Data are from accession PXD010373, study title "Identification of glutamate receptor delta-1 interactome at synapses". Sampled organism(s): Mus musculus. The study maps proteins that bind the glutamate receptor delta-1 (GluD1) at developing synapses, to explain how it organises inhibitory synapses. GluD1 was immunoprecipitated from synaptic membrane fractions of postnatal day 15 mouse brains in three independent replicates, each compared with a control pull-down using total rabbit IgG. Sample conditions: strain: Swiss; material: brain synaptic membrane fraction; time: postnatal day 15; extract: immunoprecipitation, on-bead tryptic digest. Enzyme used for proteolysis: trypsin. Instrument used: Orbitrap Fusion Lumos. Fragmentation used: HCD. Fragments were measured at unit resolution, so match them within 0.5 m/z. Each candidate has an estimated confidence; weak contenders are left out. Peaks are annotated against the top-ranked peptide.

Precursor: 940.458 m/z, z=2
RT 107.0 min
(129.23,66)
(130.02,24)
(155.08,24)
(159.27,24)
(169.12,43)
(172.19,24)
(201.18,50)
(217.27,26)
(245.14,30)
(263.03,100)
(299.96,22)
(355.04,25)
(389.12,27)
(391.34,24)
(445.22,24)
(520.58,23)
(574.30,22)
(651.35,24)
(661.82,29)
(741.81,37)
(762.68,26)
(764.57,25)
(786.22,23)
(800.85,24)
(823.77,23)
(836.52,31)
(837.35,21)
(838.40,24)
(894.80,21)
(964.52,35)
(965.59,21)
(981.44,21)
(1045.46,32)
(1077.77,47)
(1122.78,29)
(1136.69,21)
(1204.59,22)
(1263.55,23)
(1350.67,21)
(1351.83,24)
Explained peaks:
m/z 263.03: y2
m/z 391.34: y3
m/z 651.35: y5
m/z 764.57: y6
m/z 964.52: y8
m/z 1077.77: y9
m/z 1263.55: y10
m/z 1350.67: y11
m/z 245.14: b2
m/z 1045.46: b9
m/z 786.22: b7-NH3
m/z 217.27: a2
m/z 159.27: immonium W
m/z 965.59: y8 isotope
Peptide call: LMNGNSWIEALMEKPF, almost certain
PTMs: none
Formula: C85H130N20O24S2
Calculated mass: 1878.9008 Da
Backbone bonds with an ion: 10 of 15
From protein: Vacuolar protein sorting-associated protein 33A (Vps33a, Q9D2N9)
Taxon: Mus musculus